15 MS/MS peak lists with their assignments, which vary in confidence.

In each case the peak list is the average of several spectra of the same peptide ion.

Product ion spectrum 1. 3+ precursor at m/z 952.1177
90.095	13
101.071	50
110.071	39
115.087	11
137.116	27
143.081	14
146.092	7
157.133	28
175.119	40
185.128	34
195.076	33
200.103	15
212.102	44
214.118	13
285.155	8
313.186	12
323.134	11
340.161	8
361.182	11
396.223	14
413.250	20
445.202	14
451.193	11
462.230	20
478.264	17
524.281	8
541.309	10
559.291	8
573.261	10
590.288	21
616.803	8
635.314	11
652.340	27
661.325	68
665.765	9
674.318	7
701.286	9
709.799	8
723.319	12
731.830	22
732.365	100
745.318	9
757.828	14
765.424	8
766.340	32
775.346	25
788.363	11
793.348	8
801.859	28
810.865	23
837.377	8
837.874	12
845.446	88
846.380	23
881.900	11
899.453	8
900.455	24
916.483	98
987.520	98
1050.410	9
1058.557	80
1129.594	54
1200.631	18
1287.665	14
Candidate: LAQMQQLSH(+57.02)QDDDSAAAAALAAQTGER
Reliability: 0.40
Alternative assignments: LAQM(+57.02)QQLSHQDDDSAAAAALAAQTGER (prob. 0.25); LAQMQQLSHQDD(+57.02)DSAAAAALAAQTGER (prob. 0.10); LAQMQQLSHQDDD(+57.02)SAAAAALAAQTGER (prob. 0.10)
Too few site-determining ions to place the modification firmly.
Explained peaks for the leading candidate: {"175.119": "y1", "361.182": "y3", "462.230": "y4", "590.288": "y5", "661.325": "y6", "732.365": "y7", "845.446": "y8", "916.483": "y9", "987.520": "y10", "1058.557": "y11", "1129.594": "y12", "1200.631": "y13", "1287.665": "y14", "185.128": "b2", "313.186": "b3", "900.455": "b8", "445.202": "y4-NH3", "573.261": "y5-NH3", "899.453": "y9-NH3", "157.133": "a2", "115.087": "internal AA-CO", "143.081": "internal AA", "200.103": "internal AQ", "214.118": "internal AAA", "285.155": "internal AAAA", "101.071": "imm Q", "110.071": "imm H"}

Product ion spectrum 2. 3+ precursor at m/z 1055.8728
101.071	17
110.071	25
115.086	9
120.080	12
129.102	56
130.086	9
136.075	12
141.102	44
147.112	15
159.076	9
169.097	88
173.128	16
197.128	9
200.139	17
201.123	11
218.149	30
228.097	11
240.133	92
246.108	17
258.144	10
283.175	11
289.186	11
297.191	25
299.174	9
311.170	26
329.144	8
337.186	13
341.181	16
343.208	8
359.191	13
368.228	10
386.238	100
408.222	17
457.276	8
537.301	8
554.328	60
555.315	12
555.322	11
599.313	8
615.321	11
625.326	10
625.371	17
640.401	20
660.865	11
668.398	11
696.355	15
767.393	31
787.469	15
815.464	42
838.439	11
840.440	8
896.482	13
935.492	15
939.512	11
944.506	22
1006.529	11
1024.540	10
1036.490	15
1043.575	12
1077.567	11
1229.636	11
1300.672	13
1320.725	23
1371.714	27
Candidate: TVQPLMK(+68.03)DGAALGYSHGFNIVEVGEQIR(+68.03)
Reliability: 0.60
Alternative assignments: nothing close
Explained peaks: {"1371.714": "y11", "201.123": "b2", "311.170": "b3-H2O", "408.222": "b4-H2O", "173.128": "a2", "101.071": "imm Q", "110.071": "imm H", "120.080": "imm F", "136.075": "imm Y"}

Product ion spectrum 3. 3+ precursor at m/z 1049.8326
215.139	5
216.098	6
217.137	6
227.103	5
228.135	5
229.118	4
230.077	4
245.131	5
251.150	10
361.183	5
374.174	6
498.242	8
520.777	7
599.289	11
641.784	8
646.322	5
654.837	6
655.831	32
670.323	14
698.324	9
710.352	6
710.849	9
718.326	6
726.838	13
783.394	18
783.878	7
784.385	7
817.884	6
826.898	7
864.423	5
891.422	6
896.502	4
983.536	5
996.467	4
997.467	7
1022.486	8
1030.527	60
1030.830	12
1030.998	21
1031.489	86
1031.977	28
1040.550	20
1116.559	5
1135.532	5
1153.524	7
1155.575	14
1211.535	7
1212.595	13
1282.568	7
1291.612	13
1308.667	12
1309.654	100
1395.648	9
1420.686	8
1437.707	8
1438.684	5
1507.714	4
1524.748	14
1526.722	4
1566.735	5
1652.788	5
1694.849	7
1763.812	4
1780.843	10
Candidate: FTANSMNC(+57.02)LTEALGLSQPGN(+0.98)GSLLATHADR
Reliability: 0.90
Alternative assignments: nothing close
Explained peaks: {"361.183": "y3", "498.242": "y4", "599.289": "y5", "670.323": "y6", "896.502": "y8", "983.536": "y9", "1040.550": "y10", "520.777": "y10²⁺", "1155.575": "y11", "1212.595": "y12", "1309.654": "y13", "1437.707": "y14", "1524.748": "y15", "1694.849": "y17", "646.322": "y13-H2O²⁺", "1420.686": "y14-NH3", "710.352": "y14-H2O²⁺", "710.849": "y14-NH3²⁺", "1507.714": "y15-NH3", "230.077": "internal GN(+0.98)G"}

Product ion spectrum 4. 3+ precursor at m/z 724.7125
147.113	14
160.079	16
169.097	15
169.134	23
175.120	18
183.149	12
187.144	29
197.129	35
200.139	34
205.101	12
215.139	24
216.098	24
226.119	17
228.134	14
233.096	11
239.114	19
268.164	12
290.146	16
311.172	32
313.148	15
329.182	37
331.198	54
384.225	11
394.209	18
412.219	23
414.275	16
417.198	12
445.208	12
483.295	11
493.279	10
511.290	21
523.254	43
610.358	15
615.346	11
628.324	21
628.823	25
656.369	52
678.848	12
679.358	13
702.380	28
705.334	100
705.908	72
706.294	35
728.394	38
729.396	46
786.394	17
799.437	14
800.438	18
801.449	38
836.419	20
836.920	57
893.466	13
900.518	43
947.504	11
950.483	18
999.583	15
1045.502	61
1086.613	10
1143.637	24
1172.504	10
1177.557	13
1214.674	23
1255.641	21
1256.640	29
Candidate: ITNIT(+42.01)DVTPIPHNGC(+57.02)RPPK
Reliability: 0.60
Alternative assignments: nothing close
Explained peaks: {"147.113": "y1", "215.139": "b2", "329.182": "b3", "799.437": "b7", "1045.502": "y9-NH3", "523.254": "y9-NH3²⁺", "1255.641": "y11-NH3", "628.324": "y11-NH3²⁺", "678.848": "y12-NH3²⁺", "728.394": "y13-NH3²⁺", "197.129": "b2-H2O", "311.172": "b3-H2O", "187.144": "a2", "628.823": "y11-NH3²⁺ 13C", "679.358": "y12-NH3²⁺ 13C", "1256.640": "y11-NH3 13C"}

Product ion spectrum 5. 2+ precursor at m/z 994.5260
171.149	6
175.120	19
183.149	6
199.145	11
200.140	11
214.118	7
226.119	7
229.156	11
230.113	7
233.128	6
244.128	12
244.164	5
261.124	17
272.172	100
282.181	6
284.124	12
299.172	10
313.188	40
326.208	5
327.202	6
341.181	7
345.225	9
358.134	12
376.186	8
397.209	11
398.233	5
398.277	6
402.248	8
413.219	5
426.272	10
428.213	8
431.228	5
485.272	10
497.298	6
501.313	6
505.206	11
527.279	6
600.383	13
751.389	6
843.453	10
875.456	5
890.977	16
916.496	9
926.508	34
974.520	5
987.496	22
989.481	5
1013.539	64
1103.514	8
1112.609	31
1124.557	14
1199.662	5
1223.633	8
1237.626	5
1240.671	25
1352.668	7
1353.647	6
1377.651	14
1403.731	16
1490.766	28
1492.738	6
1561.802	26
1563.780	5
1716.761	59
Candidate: VVNIASYQVSPNDVVS(+27.99)IR
Reliability: 0.60
Alternative assignments: VVNIASYQVS(+27.99)PNDVVSIR (prob. 0.25)
Too few site-determining ions to place the modification firmly.
Explained peaks for the leading candidate: {"175.120": "y1", "199.145": "b2", "313.188": "b3", "426.272": "b4", "875.456": "b8", "485.272": "y4-NH3", "1223.633": "y11-H2O", "171.149": "a2", "398.277": "a4"}

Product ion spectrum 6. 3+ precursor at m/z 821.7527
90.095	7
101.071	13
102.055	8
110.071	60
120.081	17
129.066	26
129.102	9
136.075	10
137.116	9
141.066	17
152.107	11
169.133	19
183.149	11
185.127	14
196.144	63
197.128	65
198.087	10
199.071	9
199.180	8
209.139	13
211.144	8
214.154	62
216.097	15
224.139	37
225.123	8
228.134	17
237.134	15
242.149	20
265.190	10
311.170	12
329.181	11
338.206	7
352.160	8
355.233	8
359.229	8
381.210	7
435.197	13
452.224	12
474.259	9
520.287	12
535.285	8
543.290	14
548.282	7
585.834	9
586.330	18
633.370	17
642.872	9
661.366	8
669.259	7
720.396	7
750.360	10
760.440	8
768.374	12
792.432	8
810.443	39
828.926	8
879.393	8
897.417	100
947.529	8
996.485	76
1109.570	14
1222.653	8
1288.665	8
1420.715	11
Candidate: QLINTVH(+42.01)VDM(+15.99)LIVPLR(+42.01)DEEE
Reliability: 0.60
Alternative assignments: nothing close
Explained peaks: {"242.149": "b2", "355.233": "b3", "947.529": "b8", "474.259": "b8²⁺", "750.360": "y12-NH3²⁺", "224.139": "b2-H2O", "225.123": "b2-NH3", "338.206": "b3-NH3", "101.071": "a1", "214.154": "a2", "311.170": "internal INT-H2O", "329.181": "internal INT", "102.055": "imm E", "110.071": "imm H"}

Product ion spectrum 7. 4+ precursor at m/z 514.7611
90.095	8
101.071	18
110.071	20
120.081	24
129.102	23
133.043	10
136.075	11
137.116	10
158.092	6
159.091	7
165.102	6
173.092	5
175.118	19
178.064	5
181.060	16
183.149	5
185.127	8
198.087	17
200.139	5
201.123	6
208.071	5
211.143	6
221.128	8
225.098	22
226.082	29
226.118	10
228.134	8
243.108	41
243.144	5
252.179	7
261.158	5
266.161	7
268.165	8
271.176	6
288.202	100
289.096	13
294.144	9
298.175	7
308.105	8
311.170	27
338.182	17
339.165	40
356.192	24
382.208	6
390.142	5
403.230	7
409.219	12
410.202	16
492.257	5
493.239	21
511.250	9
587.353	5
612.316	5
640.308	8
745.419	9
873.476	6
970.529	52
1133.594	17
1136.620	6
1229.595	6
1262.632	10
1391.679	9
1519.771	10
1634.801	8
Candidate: NWIDK(+8.01)EEYPQSAAIDLR
Reliability: 0.99
Alternative assignments: nothing close
Explained peaks: {"175.118": "y1", "288.202": "y2", "403.230": "y3", "587.353": "y5", "745.419": "y7", "873.476": "y8", "970.529": "y9", "1133.594": "y10", "1262.632": "y11", "1391.679": "y12", "158.092": "y1-NH3", "271.176": "y2-NH3", "101.071": "imm Q", "136.075": "imm Y", "159.091": "imm W"}

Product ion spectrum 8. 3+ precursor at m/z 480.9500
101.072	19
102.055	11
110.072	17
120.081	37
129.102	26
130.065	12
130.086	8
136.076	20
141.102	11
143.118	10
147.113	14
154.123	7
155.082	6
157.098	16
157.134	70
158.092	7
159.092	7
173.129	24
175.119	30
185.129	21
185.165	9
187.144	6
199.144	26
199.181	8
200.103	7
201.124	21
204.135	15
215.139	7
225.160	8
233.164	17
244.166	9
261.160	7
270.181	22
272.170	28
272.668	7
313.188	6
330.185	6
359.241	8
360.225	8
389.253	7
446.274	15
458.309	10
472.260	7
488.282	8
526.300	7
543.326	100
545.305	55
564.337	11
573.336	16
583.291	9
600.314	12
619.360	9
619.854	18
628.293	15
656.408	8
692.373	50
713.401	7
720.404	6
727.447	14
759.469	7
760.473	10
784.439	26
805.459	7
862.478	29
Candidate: ALQAMK(+71.04)AIPGTIR
Reliability: 0.99
Alternative assignments: nothing close
Explained peaks: {"175.119": "y1", "389.253": "y3", "446.274": "y4", "543.326": "y5", "272.170": "y5²⁺", "656.408": "y6", "727.447": "y7", "185.129": "b2", "313.188": "b3", "158.092": "y1-NH3", "526.300": "y5-NH3", "619.854": "y11-H2O²⁺", "157.134": "a2", "101.072": "imm Q", "272.668": "y5²⁺ 13C"}

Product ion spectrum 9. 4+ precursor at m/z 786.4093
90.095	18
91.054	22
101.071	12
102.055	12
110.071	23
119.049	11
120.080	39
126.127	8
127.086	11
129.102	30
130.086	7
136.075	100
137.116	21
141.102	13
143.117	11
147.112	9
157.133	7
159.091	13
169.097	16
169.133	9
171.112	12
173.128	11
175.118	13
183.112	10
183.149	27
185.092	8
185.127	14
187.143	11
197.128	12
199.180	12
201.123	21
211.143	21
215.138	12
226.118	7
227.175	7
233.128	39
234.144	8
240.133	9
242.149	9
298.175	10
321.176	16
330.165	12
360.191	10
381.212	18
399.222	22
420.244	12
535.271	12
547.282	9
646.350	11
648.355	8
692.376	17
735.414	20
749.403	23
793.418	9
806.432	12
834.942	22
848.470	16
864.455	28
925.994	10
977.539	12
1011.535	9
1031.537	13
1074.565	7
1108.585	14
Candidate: IGST(+43.01)IKTDREIELDGVTYPYVTIDVSSK
Reliability: 0.90
Alternative assignments: nothing close
Explained peaks: {"147.112": "y1", "234.144": "y2", "321.176": "y3", "420.244": "y4", "535.271": "y5", "648.355": "y6", "749.403": "y7", "848.470": "y8", "1011.535": "y9", "1108.585": "y10", "171.112": "b2", "129.102": "y1-H2O", "130.086": "y1-NH3", "240.133": "b3-H2O", "143.117": "a2", "330.165": "internal TID", "360.191": "internal PYV", "102.055": "imm E", "136.075": "imm Y"}

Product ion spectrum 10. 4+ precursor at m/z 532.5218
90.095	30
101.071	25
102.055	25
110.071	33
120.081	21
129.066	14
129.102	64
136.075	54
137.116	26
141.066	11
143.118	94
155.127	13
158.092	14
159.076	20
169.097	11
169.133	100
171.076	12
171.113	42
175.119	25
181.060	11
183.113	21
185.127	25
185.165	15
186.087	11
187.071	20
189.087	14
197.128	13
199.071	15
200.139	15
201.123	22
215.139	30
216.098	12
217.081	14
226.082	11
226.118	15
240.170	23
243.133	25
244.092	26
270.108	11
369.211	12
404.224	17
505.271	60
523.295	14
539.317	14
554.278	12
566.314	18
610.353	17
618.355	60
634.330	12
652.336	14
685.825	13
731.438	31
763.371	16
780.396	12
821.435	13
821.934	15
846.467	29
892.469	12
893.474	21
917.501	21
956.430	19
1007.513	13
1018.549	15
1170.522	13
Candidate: KAIDEAK(+8.01)DDDTADILTAASR
Reliability: 0.90
Alternative assignments: nothing close
Explained peaks: {"175.119": "y1", "404.224": "y4", "505.271": "y5", "618.355": "y6", "731.438": "y7", "846.467": "y8", "917.501": "y9", "1018.549": "y10", "200.139": "b2", "158.092": "y1-NH3", "183.113": "b2-NH3", "102.055": "imm E"}

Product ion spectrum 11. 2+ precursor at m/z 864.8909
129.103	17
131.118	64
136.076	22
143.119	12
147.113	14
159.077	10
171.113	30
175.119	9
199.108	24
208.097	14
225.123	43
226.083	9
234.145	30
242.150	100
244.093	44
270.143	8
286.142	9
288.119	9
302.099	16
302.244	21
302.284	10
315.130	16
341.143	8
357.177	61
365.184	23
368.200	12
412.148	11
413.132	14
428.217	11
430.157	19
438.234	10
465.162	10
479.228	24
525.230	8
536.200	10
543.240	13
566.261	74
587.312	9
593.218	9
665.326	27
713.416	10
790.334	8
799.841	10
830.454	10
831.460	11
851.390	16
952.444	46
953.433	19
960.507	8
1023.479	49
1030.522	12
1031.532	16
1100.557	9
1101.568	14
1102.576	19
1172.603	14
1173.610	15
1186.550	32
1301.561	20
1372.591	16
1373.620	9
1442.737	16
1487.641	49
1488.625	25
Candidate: IQDADYATE(+57.02)VSNMSK
Reliability: 0.99
Alternative assignments: nothing close
Explained peaks: {"147.113": "y1", "234.145": "y2", "365.184": "y3", "479.228": "y4", "566.261": "y5", "665.326": "y6", "851.390": "y7", "952.444": "y8", "1023.479": "y9", "1186.550": "y10", "1301.561": "y11", "1372.591": "y12", "1487.641": "y13", "242.150": "b2", "357.177": "b3", "428.217": "b4", "543.240": "b5", "129.103": "y1-H2O", "799.841": "y14-NH3²⁺", "225.123": "b2-NH3", "525.230": "b5-H2O", "244.093": "internal QD", "286.142": "internal E(+57.02)V", "288.119": "internal TE(+57.02)", "302.099": "internal DAD", "315.130": "internal QDA", "430.157": "internal QDAD", "465.162": "internal DADY", "136.076": "imm Y", "953.433": "y8 13C", "1488.625": "y13 13C"}

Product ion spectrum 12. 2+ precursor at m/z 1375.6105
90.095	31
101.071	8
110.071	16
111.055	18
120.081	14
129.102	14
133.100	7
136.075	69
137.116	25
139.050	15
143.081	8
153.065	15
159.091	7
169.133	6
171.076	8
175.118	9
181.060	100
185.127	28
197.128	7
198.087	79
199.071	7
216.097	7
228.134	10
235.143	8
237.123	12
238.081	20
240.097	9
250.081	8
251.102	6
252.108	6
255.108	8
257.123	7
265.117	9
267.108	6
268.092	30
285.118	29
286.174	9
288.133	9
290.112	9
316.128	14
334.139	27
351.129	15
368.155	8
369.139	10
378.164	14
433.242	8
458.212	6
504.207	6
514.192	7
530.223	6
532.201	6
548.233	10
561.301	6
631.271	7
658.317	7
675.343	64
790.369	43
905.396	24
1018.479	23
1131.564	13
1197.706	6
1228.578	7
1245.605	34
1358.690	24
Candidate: (+100.02)-NMSTYVDYK(+100.02)INLLDDNQFTR(+100.02)
Reliability: 0.60
Alternative assignments: nothing close
Explained peaks: {"257.123": "y1-H2O", "1018.479": "y15-H2O²⁺", "101.071": "imm Q", "120.081": "imm F", "136.075": "imm Y"}

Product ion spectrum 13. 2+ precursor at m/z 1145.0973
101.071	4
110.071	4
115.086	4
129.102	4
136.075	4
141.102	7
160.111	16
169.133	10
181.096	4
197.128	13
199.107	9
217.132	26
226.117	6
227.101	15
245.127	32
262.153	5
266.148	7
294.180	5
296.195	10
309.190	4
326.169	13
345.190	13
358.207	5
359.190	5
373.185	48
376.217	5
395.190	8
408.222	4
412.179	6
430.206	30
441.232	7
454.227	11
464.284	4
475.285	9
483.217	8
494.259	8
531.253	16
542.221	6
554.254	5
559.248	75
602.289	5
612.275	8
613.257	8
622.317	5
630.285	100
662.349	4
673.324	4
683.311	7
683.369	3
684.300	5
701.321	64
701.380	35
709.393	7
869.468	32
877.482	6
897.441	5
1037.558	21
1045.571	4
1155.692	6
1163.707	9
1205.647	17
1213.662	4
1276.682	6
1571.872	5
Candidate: FGQGE(+57.02)AAPVVAPAPAPAPEVQTK
Reliability: 0.55
Alternative assignments: (+57.02)-FGQGEAAPVVAPAPAPAPEVQTK (prob. 0.35)
Too few site-determining ions to place the modification firmly.
Explained peaks for the leading candidate: {"376.217": "y3", "475.285": "y4", "701.380": "y6", "869.468": "y8", "1037.558": "y10", "1205.647": "y12", "1276.682": "y13", "1571.872": "y16", "129.102": "y1-H2O", "358.207": "y3-H2O", "359.190": "y3-NH3", "683.369": "y6-H2O", "101.071": "imm Q"}

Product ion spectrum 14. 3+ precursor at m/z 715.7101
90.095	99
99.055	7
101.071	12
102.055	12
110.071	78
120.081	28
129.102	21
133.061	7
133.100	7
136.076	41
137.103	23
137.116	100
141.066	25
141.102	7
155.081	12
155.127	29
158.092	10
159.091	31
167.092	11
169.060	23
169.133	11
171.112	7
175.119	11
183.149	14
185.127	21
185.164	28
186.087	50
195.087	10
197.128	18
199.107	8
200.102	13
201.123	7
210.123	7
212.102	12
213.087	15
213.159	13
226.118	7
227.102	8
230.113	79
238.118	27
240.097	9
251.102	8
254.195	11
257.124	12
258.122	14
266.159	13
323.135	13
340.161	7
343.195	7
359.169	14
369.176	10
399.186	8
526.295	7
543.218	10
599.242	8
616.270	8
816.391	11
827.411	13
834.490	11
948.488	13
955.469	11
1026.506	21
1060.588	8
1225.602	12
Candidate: ANATAWLKDNPETAK(+8.01)EIEK(+8.01)
Reliability: 0.90
Alternative assignments: nothing close
Explained peaks: {"155.127": "y1", "526.295": "y4", "834.490": "y7", "1060.588": "y9", "186.087": "b2", "257.124": "b3", "137.116": "y1-H2O", "266.159": "y2-H2O", "169.060": "b2-NH3", "240.097": "b3-NH3", "340.161": "b4-H2O", "158.092": "a2", "102.055": "imm E", "159.091": "imm W"}

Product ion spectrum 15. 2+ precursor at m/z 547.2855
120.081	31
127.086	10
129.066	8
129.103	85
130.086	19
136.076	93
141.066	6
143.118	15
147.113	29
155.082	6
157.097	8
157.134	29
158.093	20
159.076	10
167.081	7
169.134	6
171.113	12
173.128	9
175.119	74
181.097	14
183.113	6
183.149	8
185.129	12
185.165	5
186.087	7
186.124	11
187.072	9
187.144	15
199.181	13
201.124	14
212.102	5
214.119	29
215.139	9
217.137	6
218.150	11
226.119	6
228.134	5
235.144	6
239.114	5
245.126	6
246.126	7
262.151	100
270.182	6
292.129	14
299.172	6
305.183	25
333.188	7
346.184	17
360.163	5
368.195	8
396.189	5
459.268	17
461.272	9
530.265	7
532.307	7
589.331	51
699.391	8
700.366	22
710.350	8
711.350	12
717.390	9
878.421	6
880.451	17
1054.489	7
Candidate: (+43.01)-AVYQGAGVSAK
Reliability: 0.99
Alternative assignments: nothing close
Explained peaks: {"147.113": "y1", "218.150": "y2", "305.183": "y3", "461.272": "y5", "532.307": "y6", "589.331": "y7", "717.390": "y8", "880.451": "y9", "214.119": "b2", "129.103": "y1-H2O", "130.086": "y1-NH3", "201.124": "y2-NH3", "700.366": "y8-NH3", "186.124": "a2", "186.087": "internal GAG", "228.134": "internal AGV", "136.076": "imm Y"}

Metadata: Sample from Escherichia coli. The experiment used HCD for fragmentation.